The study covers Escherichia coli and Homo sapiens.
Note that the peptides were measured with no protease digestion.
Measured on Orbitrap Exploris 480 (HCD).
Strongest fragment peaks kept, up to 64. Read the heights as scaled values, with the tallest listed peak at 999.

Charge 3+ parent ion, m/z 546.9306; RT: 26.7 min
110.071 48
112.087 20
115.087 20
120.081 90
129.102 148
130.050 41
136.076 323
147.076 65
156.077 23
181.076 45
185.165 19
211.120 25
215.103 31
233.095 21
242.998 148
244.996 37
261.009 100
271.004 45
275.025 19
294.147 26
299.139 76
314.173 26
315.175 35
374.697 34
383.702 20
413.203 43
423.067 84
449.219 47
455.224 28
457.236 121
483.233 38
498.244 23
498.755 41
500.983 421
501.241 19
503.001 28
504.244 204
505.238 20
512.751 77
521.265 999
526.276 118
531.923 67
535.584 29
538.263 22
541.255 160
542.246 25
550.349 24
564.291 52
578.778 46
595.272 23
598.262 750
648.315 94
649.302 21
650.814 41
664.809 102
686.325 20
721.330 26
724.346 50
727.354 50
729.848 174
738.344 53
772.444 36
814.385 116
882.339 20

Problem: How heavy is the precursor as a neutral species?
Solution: In daltons, 1637.770, from (m/z − 1.00728) × 3.

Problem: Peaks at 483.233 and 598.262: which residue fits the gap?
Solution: The interval measures 115.029 and matches aspartate (D), residue mass 115.027.

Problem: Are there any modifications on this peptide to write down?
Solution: No, nothing to report.

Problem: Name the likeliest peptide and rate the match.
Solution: YYRDARSYNRFQ
Posterior probability: 0.99

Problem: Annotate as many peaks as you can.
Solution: {"y_1+": 147.08, "y_2+": 294.15, "y_4+": 564.29, "y_5+": 727.35, "y_6+": 814.39, "y_8++": 521.27, "y_9++": 578.78, "b_3+": 483.23, "b_4+": 598.26, "b_6++": 413.20, "b_9++": 595.27, "y_1-NH3+": 130.05, "y_8-NH3++": 512.75, "y_10-NH3++": 648.32, "y_11-NH3++": 729.85, "b_10-NH3++": 664.81, "b_11-NH3++": 738.34, "a_2+": 299.14, "precursor-NH3+++": 541.26, "int(ARS)": 315.18, "Imm-R-NH3": 112.09, "Imm-F": 120.08, "Imm-Y": 136.08}

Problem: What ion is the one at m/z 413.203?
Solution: m/z 413.203: b_6++, the first 6 residues (YYRDAR), charge 2+.